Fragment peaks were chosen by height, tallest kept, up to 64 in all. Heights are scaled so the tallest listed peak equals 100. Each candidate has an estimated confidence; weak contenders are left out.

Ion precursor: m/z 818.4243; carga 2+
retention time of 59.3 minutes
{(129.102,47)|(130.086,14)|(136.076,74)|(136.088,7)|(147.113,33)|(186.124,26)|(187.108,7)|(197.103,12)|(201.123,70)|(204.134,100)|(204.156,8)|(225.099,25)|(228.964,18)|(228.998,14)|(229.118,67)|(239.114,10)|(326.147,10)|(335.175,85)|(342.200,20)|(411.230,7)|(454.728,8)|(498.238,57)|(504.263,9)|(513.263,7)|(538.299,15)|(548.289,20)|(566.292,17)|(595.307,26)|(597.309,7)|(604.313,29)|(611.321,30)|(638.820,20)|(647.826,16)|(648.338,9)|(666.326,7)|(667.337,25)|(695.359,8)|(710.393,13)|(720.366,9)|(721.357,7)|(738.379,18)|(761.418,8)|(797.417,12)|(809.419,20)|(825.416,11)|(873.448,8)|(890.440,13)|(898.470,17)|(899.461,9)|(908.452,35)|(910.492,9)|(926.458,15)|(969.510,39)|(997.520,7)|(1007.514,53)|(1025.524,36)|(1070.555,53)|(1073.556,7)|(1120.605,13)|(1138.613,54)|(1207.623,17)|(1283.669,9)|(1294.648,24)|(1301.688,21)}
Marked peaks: y1+ 147.113, y2+ 204.134, y3+ 335.175, y4+ 498.238, y5+ 611.321, y6+ 710.393, y8+ 898.470, y9+ 969.510, y10+ 1070.555, y11+ 1207.623, y11++ 604.313, y12+ 1294.648, y12++ 647.826, b2+ 229.118, b3+ 342.200, b5+ 566.292, b6+ 667.337, b7+ 738.379, b8+ 825.416, b9+ 926.458, b10+ 1025.524, b10++ 513.263, b11+ 1138.613, b12+ 1301.688, y1-H2O+ 129.102, y1-NH3+ 130.086, y2-H2O+ 186.124, y2-NH3+ 187.108, y11-H2O++ 595.307, y12-H2O++ 638.820, y13-H2O++ 695.359, b4-H2O+ 411.230, b5-H2O+ 548.289, b7-H2O+ 720.366, b9-H2O+ 908.452, b9-H2O++ 454.728, b10-H2O+ 1007.514, b10-H2O++ 504.263, b11-H2O+ 1120.605, b12-H2O+ 1283.669, a2+ 201.123, a5+ 538.299, a8+ 797.417, precursor-H2O++ 809.419, internal SH-CO 197.103, internal SH 225.099, internal HT 239.114, internal SHT 326.147, imm. Y 136.076
Ranked matches:
- DLLSHTASTVLYMGK [99%]
Modifications: none
Calculated monoisotopic mass: 1634.8338 Da
Intensity explained: 91%
Bonds covered: 13 of 14
Observed mass: 1634.834 Da
Order not shown by the fragments: D1-L2

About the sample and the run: Experimental condition: organism: Metallosphaera javensis; material: whole cells; treatment: none (host monoculture). Digestion enzyme: trypsin. Setup: Orbitrap Exploris 480, HCD.